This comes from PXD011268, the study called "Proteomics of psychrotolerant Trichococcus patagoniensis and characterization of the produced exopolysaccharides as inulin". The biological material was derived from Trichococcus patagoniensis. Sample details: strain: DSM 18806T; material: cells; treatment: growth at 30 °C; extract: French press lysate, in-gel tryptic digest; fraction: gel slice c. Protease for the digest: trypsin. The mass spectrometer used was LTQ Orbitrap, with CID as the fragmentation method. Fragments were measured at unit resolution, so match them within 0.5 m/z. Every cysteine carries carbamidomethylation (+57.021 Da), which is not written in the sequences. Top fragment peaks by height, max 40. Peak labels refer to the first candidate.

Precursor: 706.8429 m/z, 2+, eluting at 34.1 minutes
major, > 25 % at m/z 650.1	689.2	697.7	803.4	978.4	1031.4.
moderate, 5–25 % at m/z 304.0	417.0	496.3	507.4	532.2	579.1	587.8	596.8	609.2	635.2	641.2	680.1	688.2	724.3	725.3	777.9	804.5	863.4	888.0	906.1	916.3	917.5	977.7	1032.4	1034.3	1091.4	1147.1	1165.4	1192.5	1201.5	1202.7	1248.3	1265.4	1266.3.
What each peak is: 507.4 y4 | 635.2 y5 | 863.4 y7 | 978.4 y8 | 1091.4 y9 | 1192.5 y10 | 596.8 y10^2 | 906.1 b8 | 1034.3 b9 | 1165.4 b10 | 1266.3 b11 | 587.8 y10-H2O^2 | 304.0 b3-H2O | 417.0 b4-H2O | 532.2 b5-H2O | 1248.3 b11-H2O | 697.7 precursor-H2O^2
Peptide: GYTLDDLQQMTK
Estimated confidence: 99%
Elemental formula: C60H97N15O22S
Monoisotopic mass: 1411.6653 Da
Precursor error: +4.2 ppm
Share of listed intensity explained: 44%
Bonds covered: 9 of 11
Source protein: Cytoskeletal protein RodZ (C8U37_10735, A0A2T5ILH3)
Location: 16-27
Protein's organism: Trichococcus patagoniensis
Order taken from the database: G1-Y2, D6-L7